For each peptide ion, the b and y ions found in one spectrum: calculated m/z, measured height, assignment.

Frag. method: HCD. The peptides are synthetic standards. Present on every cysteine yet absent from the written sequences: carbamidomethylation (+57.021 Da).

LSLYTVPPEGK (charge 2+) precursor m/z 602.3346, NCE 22
147.113:0.006 y1|201.123:0.133 b2
204.134:0.052 y2|314.207:0.092 b3
333.177:0.003 y3|430.230:0.039 y4
445.735:0.032 y8²⁺|477.271:0.118 b4
502.277:0.129 y9²⁺|527.282:1.000 y5
545.793:0.026 y10²⁺|578.318:0.053 b5
626.351:0.249 y6|677.387:0.132 b6
727.398:0.523 y7|774.440:0.006 b7
890.462:0.415 y8|1000.535:0.024 b9
1003.546:0.116 y9|1057.556:0.012 b10
1090.578:0.056 y10

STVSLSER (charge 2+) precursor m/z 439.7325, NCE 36
175.119:0.284 y1|189.087:0.199 b2
288.155:0.015 b3|304.162:0.012 y2
391.194:0.183 y3|504.278:0.190 y4
591.310:1.000 y5|690.378:0.414 y6

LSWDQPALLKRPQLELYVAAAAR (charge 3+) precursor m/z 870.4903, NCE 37
175.119:0.205 y1|201.123:0.133 b2
317.193:0.025 y3|387.203:0.025 b3
388.230:0.035 y4|459.267:0.078 y5
502.230:0.101 b4|558.336:0.066 y6
630.288:0.023 b5|721.399:0.081 y7
729.415:0.106 y13²⁺|793.462:0.074 y14²⁺
834.483:0.094 y8|850.004:0.102 y15²⁺
906.546:0.109 y16²⁺|942.065:0.153 y17²⁺
963.526:0.065 y9|990.591:1.000 y18²⁺
1054.621:0.208 y19²⁺|1076.610:0.032 y10
1205.174:0.024 y21²⁺|1248.690:0.026 y22²⁺
1301.721:0.196 y12

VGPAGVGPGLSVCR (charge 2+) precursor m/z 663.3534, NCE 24
157.097:0.008 b2|175.119:0.023 y1
254.150:0.054 b3|325.187:0.139 b4
335.150:0.030 y2|382.208:0.218 b5
423.219:0.005 y8²⁺|434.218:0.017 y3
481.277:0.462 b6|501.263:0.016 y10²⁺
521.250:0.084 y4|538.298:0.090 b7
585.308:0.901 y12²⁺|613.819:0.356 y13²⁺
634.334:0.018 y5|635.351:0.008 b8
691.356:0.015 y6|692.373:0.006 b9
788.408:0.412 y7|805.457:0.038 b10
845.430:1.000 y8|892.489:0.013 b11
944.498:0.166 y9|991.557:0.017 b12
1001.520:0.325 y10|1072.557:0.052 y11
1151.588:0.008 b13|1169.609:0.014 y12
1226.631:0.005 y13

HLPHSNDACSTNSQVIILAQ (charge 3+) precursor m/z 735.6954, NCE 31
147.076:0.978 y1|218.114:0.554 y2
251.150:0.306 b2|331.198:0.090 y3
401.186:0.053 b7²⁺|436.704:0.060 b8²⁺
444.282:0.033 y4|485.262:0.045 b4
516.719:0.075 b9²⁺|560.235:0.048 b10²⁺
610.759:0.071 b11²⁺|667.781:0.193 b12²⁺
711.297:0.248 b13²⁺|775.326:0.825 b14²⁺
801.364:0.037 b7|824.860:1.000 b15²⁺
872.401:0.101 b8|881.402:0.378 b16²⁺
929.442:0.037 y17²⁺|937.944:0.154 b17²⁺
1032.432:0.072 b9|1220.511:0.032 b11
1421.586:0.033 b13

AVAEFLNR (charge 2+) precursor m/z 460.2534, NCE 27
171.113:0.353 b2|175.119:0.023 y1
242.150:0.067 b3|275.161:0.013 y4²⁺
289.162:0.039 y2|339.682:0.004 y5²⁺
371.193:0.019 b4|375.201:0.018 y6²⁺
402.246:0.087 y3|424.735:0.009 y7²⁺
518.261:0.004 b5|549.314:0.316 y4
678.357:0.227 y5|749.394:1.000 y6
848.462:0.011 y7

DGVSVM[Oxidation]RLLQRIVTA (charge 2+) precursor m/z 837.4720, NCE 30
191.103:0.042 y2|272.124:0.018 b3
290.171:0.013 y3|359.156:0.013 b4
535.346:0.011 y9²⁺|558.298:0.013 b10²⁺
559.356:0.020 y5|636.348:0.050 b11²⁺
687.415:0.013 y6|701.914:0.012 y12²⁺
742.424:0.026 b13²⁺|779.958:1.000 y14²⁺
792.948:0.041 b14²⁺|800.499:0.025 y7
874.445:0.012 b8|913.583:0.022 y8
987.529:0.014 b9

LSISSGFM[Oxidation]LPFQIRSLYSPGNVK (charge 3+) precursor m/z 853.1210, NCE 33
147.113:0.107 y1|201.123:0.525 b2
246.181:0.093 y2|360.224:0.050 y3
401.239:0.033 b4|417.246:0.041 y4
514.298:0.523 y5|560.809:0.047 y10²⁺
601.330:0.232 y6|617.351:0.046 y11²⁺
681.380:0.084 y12²⁺|754.915:0.036 y13²⁺
764.394:0.065 y7|803.441:1.000 y14²⁺
859.983:0.319 y15²⁺|933.501:0.260 y16²⁺
964.510:0.035 y9|1007.035:0.149 y17²⁺
1035.546:0.322 y18²⁺|1079.062:0.285 y19²⁺
1120.611:0.047 y10|1122.578:0.477 y20²⁺
1179.120:0.041 y21²⁺|1222.636:0.045 y22²⁺
1233.695:0.045 y11|1361.754:0.056 y12
1605.875:0.199 y14

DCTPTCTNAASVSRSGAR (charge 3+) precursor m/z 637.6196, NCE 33
175.119:0.039 y1|276.065:0.093 b2
377.113:0.026 b3|390.210:0.013 y4
410.225:0.006 y8²⁺|445.744:0.018 y9²⁺
481.262:0.028 y10²⁺|538.284:0.045 y11²⁺
588.808:0.108 y12²⁺|668.823:0.193 y13²⁺
719.347:0.202 y14²⁺|767.873:1.000 y15²⁺
818.397:0.208 y16²⁺|898.412:0.005 y17²⁺

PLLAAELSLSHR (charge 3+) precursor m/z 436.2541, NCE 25
156.593:0.013 y2²⁺|175.119:0.102 y1
200.109:0.056 y3²⁺|211.144:0.368 b2
256.651:0.114 y4²⁺|300.167:0.268 y5²⁺
312.178:0.115 y2|324.228:0.134 b3
356.709:0.176 y6²⁺|395.265:0.127 b4
399.210:0.742 y3|421.230:0.038 y7²⁺
456.749:0.193 y8²⁺|466.302:0.209 b5
492.267:0.366 y9²⁺|512.294:0.485 y4
548.809:0.771 y10²⁺|595.345:0.645 b6
599.326:1.000 y5|605.351:0.270 y11²⁺
708.429:0.122 b7|712.410:0.206 y6
795.461:0.074 b8|841.453:0.086 y7
912.490:0.104 y8|983.527:0.065 y9

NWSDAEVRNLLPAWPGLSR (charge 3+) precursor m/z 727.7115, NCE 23
175.119:0.004 y1|265.158:0.023 y5²⁺
301.130:0.206 b2|358.198:0.020 y6²⁺
388.162:0.018 b3|432.257:0.007 y4
442.243:0.550 y8²⁺|479.723:0.006 b8²⁺
498.785:0.033 y9²⁺|503.188:0.013 b4
529.309:0.187 y5|536.744:0.111 b9²⁺
574.226:0.005 b5|593.286:0.439 b10²⁺
649.828:0.267 b11²⁺|698.354:0.031 b12²⁺
715.389:0.086 y6|733.873:0.028 b13²⁺
739.933:0.035 y13²⁺|786.426:0.032 y7
804.454:0.027 y14²⁺|826.913:0.046 b14²⁺
839.973:0.052 y15²⁺|883.478:1.000 y8
897.487:0.093 y16²⁺|941.003:0.582 y17²⁺
958.438:0.007 b8|996.562:0.037 y9
1072.481:0.023 b9|1185.565:0.077 b10
1298.649:0.174 b11|1466.739:0.005 b13